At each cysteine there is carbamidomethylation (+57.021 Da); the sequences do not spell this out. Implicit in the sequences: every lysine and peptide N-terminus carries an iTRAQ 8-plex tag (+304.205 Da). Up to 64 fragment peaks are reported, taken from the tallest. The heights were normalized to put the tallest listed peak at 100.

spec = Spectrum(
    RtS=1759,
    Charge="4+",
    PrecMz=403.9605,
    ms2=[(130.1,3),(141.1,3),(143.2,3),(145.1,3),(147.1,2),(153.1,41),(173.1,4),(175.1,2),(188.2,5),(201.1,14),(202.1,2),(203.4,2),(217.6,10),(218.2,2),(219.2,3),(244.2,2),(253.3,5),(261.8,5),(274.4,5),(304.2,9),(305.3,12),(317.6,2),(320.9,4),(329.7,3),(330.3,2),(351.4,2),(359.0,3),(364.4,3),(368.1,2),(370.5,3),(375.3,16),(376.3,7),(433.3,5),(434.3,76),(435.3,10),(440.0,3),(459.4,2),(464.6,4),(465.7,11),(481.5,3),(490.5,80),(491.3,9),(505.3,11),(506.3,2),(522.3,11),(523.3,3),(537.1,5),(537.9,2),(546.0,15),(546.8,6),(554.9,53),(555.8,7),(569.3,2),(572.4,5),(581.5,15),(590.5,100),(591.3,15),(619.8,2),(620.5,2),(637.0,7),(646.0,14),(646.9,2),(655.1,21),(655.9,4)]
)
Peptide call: EAETRAEFAER - very high
Modifications: only the fixed ones
Calculated mass: 1611.8160 Da
Mass error: -1.9 ppm
Peaks accounted for: y10^2 = 590.5 | y8^2 = 490.5 | b1 = 434.3 | y9^2 = 554.9 | y3 = 375.3 | y10-H2O^2 = 581.5 | y4 = 522.3 | b2 = 505.3 | b1^2 = 217.6 | b1 13C = 435.3 | y2 = 304.2 | y4 13C = 523.3 | y1 = 175.1 | b2 13C = 506.3

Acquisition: This sample is of Rattus rattus origin. The sample: material: INS-1E insulinoma cells; strain: INS-1E. enzyme=trypsin. MS/MS on LTQ Orbitrap Velos, fragmentation by CID. Fragments were measured at unit resolution, so match them within 0.5 m/z.